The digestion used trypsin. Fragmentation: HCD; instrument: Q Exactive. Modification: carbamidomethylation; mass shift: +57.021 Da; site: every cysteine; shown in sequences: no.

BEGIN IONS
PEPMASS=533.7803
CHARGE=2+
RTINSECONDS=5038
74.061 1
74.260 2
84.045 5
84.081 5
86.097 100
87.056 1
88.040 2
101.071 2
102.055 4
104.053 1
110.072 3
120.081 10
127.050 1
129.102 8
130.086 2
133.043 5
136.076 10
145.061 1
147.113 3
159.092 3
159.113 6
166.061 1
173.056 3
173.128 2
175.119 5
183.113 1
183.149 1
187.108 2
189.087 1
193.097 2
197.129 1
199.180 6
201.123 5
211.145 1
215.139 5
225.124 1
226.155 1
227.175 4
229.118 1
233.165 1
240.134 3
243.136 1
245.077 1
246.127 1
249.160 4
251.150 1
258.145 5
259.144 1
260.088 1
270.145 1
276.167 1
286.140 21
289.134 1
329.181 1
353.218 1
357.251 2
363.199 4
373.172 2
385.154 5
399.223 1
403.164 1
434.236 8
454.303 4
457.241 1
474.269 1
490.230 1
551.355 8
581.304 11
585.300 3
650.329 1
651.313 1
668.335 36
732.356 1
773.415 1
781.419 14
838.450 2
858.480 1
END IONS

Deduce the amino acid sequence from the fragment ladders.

For precursor m/z 533.7803 and charge 2+: neutral mass 1065.546 Da.

y ladder as read from the C-terminus, with water plus a proton (19.018) as the base:
y1 175.119: +156.101 = R
y2 276.167: +101.048 = T
y3 363.199: +87.032 = S
y4 434.236: +71.037 = A
y5 581.304: +147.068 = F
y6 668.335: +87.031 = S
y7 781.419: +113.084 = L/I
MH+ minus the last y ion: 285.13 = maybe E + R, or V + W; order not shown

b series | from N-terminus | start H+ (1.007):
b2 173.056: +172.049 = maybe D + G; order not shown
b3 286.140: +113.084 = L/I
b4 399.223: +113.083 = L/I

Result: [172.049]LLSFASTR, incomplete where a mass is shown. Read L as L or I.

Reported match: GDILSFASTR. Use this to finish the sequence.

172.049 = GD (calculated 172.048)
The whole peptide comes to 1065.545 Da, against 1065.546 measured.

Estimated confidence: confident, 99%
Marked peaks: y(1) at 175.12; y(2) at 276.17; y(3) at 363.20; y(4) at 434.24; y(5) at 581.30; y(6) at 668.34; y(7) at 781.42; b(2) at 173.06; b(3) at 286.14; b(4) at 399.22; y(6)-H2O at 650.33; y(6)-NH3 at 651.31; a(2) at 145.06; a(3) at 258.15; int(LS-CO) at 173.13; int(LS-H2O) at 183.11; int(ST) at 189.09; int(IL-CO) at 199.18; int(LS) at 201.12; int(IL) at 227.18; int(DI) at 229.12; imm. T at 74.06; imm. L/I at 86.10; imm. D at 88.04; imm. F at 120.08
Probable co-eluting peptide: ELCLPPPKL/2 at m/z 533.80, with b(2) at 243.14; y(3) at 357.25; b(3) at 403.16; y(4) at 454.30; y(5) at 551.36